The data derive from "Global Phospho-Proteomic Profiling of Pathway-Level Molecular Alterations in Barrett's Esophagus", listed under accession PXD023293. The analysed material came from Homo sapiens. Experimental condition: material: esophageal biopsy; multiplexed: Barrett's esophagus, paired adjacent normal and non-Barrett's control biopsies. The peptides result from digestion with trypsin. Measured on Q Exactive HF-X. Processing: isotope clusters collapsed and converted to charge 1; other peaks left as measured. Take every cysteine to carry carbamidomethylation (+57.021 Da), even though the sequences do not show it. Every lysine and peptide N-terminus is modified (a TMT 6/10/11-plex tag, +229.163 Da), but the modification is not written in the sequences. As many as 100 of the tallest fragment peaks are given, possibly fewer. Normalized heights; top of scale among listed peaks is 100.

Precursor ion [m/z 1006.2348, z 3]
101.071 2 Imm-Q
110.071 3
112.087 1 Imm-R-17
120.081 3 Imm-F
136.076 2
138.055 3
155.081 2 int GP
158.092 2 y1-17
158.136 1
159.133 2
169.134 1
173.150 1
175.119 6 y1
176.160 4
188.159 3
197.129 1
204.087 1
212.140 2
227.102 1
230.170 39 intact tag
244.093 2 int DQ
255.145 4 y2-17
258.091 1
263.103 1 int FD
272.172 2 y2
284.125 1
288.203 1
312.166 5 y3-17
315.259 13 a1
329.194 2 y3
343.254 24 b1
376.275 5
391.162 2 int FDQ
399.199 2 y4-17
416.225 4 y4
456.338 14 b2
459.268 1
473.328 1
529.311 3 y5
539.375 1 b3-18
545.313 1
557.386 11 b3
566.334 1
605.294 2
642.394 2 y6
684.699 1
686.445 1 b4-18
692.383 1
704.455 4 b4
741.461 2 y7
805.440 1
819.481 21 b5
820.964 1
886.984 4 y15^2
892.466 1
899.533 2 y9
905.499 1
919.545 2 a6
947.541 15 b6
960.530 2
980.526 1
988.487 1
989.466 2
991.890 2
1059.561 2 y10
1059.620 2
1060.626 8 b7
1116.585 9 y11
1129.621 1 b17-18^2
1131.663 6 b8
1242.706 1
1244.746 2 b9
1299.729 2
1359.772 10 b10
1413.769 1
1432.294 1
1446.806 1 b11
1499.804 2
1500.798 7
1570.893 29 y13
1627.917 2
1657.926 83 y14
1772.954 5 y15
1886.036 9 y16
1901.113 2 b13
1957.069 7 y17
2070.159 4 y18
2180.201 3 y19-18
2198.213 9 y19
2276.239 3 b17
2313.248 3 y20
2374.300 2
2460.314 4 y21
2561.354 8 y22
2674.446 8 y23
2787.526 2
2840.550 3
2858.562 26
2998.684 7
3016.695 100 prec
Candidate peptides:
1) ILTFDQLALDSPKGCGTVLLSGPR (prob. 99%)
Modified residues: only the fixed ones | Precursor mass error: -0.2 ppm | Share of listed intensity explained: 82% | Source protein: Large ribosomal subunit protein eL18 (RPL18, Q07020) | Residues: 120-143 | Species: Homo sapiens | Precursor neutral mass: 3015.683 Da | Stretches of unproven order: P12-K13, G16-T17